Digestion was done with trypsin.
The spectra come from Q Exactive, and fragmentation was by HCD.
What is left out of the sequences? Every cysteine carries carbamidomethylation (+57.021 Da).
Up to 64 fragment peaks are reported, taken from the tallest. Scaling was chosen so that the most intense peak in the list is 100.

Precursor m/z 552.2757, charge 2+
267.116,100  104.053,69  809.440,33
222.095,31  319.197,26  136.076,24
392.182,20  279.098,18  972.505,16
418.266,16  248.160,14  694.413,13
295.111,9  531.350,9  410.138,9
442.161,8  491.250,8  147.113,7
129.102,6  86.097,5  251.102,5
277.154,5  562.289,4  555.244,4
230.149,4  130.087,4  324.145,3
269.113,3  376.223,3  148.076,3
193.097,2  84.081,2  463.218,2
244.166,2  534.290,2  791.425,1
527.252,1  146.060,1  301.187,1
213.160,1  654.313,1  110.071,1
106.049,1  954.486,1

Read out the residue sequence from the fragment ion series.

Precursor m/z 552.2757 at 2+ works out to 1102.537 Da neutral mass.

Series: y; read from: C-terminus; start: water plus a proton (19.018):
y1 147.113: +128.095 = K
y2 248.160: +101.047 = T
y3 319.197: +71.037 = A
y4 418.266: +99.069 = V
y5 531.350: +113.084 = L/I
y6 694.413: +163.063 = Y
y7 809.440: +115.027 = D
y8 972.505: +163.065 = Y
Interval from the last y ion to the full peptide (MH+): 131.04 = M

From a start of one proton (1.007), the b ions read from the N-terminal end:
b2 295.111: +294.104 = a gap that could be F + M(+15.99), or M + Y
b3 410.138: +115.027 = D

So the match is MYDYLVATK, and its mass works out to 1102.537 Da. The masses do not tell L from I, so that choice is not read from the ladders.

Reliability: 0.99
Fragment assignments: imm K-NH3 (84.081), imm L/I (86.097), imm M (104.053), y1-H2O (129.102), y1-NH3 (130.087), imm Y (136.076), y1 (147.113), int. LV (213.160), y2-H2O (230.149), y2 (248.160), int. YD-CO (251.102), a2 (267.116), int. YL (277.154), int. YD (279.098), b2 (295.111), y3-H2O (301.187), y3 (319.197), int. YLV (376.223), int. DYL (392.182), b3 (410.138), y4 (418.266), int. YDY (442.161), int. DYLV (491.250), y5 (531.350), int. YDYL (555.244), y6 (694.413), y7-H2O (791.425), y7 (809.440), y8-H2O (954.486), y8 (972.505)